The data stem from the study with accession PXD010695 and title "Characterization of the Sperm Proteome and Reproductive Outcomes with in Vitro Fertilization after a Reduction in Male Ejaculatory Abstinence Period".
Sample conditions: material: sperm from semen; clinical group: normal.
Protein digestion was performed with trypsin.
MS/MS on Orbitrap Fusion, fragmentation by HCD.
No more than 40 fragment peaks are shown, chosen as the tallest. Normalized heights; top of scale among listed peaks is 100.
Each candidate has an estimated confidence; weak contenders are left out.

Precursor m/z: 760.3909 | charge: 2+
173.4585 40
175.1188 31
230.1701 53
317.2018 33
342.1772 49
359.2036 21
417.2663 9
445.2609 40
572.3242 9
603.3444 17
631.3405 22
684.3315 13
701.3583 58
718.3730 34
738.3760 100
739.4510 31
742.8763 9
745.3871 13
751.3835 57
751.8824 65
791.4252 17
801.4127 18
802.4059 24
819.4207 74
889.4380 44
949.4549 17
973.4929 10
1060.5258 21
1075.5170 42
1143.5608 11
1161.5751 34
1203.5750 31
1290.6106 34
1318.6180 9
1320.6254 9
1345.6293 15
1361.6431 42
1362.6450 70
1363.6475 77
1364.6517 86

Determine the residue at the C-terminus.
Arginine [R].

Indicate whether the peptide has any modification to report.
Yes, it bears a TMT 6/10/11-plex tag on the N-terminus.

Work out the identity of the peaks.
* 175.12 = y1
* 359.20 = y3
* 701.36 = y7
* 802.41 = y8
* 889.44 = y9
* 1075.52 = y10
* 1203.58 = y11
* 317.20 = b1
* 445.26 = b2
* 631.34 = b3
* 718.37 = b4
* 819.42 = b5
* 973.49 = b7
* 1060.53 = b8
* 1161.58 = b9
* 342.18 = y3-NH3
* 684.33 = y7-NH3
* 801.41 = b5-H2O
* 1143.56 = b9-H2O
* 417.27 = a2
* 603.34 = a3
* 791.43 = a5
* 751.38 = precursor-H2O(2+)
* 751.88 = precursor-NH3(2+)
* 230.17 = tag ion

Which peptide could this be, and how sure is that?
[TMT6plex]-SQWSTPGSTPSR
Posterior probability: 99%

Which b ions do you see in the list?
b1, b2, b3, b4, b5, b7, b8 and b9.